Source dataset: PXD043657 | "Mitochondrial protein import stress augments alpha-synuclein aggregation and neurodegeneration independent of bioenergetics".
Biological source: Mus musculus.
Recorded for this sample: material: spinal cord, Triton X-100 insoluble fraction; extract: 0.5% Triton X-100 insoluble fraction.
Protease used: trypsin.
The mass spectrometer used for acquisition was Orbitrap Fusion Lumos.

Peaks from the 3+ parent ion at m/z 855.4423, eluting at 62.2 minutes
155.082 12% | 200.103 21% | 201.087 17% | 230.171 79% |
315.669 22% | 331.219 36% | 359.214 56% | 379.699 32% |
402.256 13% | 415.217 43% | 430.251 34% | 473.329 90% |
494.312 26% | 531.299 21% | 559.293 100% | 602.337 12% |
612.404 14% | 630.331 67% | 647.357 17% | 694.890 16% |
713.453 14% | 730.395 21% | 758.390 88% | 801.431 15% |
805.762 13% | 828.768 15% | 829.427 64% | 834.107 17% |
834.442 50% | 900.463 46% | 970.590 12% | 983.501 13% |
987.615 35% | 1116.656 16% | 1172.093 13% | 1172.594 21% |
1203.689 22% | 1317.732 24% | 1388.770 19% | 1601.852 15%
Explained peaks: {"y2": 473.329, "y7": 987.615, "y7²⁺": 494.312, "y8": 1116.656, "y9": 1203.689, "y10": 1317.732, "y11": 1388.770, "y11²⁺": 694.890, "b1": 359.214, "b2": 430.251, "b3": 559.293, "b4": 630.331, "b5": 758.390, "b6": 829.427, "b7": 900.463, "y3-NH3": 612.404, "y4-NH3": 713.453, "y7-NH3": 970.590, "b8-CH4SO": 983.501, "a1": 331.219, "a2": 402.256, "a3": 531.299, "a4": 602.337, "a5": 730.395, "a6": 801.431, "precursor-CH4SO³⁺": 834.107, "int(AQ)": 200.103, "int(AE)": 201.087, "intact tag": 230.171}
Proposed sequence: (tmt)-EAEAQAAM(ox)EANSEGSLTRPK(tmt)
Confidence in the match: 99%
Theoretical neutral mass: 2563.2954 Da
Explained intensity: 80%
Backbone bonds with an ion: 13 of 19
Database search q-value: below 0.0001
Species: Mus musculus